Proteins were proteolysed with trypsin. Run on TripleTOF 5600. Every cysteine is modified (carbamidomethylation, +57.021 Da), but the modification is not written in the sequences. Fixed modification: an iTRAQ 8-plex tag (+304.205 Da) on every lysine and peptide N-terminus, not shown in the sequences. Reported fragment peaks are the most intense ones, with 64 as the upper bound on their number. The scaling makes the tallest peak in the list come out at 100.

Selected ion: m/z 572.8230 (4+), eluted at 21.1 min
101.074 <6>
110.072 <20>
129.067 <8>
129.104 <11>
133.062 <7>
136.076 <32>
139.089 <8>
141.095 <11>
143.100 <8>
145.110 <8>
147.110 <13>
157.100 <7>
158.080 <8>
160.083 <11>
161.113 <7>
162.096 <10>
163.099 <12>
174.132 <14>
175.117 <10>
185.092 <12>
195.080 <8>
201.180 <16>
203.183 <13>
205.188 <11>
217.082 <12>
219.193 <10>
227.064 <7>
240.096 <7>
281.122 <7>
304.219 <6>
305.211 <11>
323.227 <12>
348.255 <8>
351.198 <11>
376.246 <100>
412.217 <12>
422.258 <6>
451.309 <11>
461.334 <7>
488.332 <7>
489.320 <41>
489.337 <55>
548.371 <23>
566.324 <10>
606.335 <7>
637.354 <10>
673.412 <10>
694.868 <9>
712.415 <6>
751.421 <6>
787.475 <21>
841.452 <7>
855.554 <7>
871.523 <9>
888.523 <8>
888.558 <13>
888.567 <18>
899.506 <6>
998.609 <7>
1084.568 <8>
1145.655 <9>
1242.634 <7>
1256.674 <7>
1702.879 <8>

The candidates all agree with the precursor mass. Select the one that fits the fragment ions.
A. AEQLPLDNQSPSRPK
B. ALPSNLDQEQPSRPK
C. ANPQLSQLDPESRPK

Pick B, ALPSNLDQEQPSRPK. For the b and y ions, the match counts are 3 for A, 11 for B and 2 for C.

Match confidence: firm, 99%
Identified fragments: b1 = 376.246 | b2 = 489.337 | y2 = 548.371 | b5 = 787.475 | y5 = 888.558 | int LPSN = 412.217 | intact tag = 305.211 | y8++ = 637.354 | b4 = 673.412 | y5-NH3 = 871.523 | y9++ = 694.868 | y7 = 1145.655 | a1 = 348.255 | y12 = 1702.879 | y8-NH3 = 1256.674 | y6-H2O = 998.609 | a2 = 461.334 | y10++ = 751.421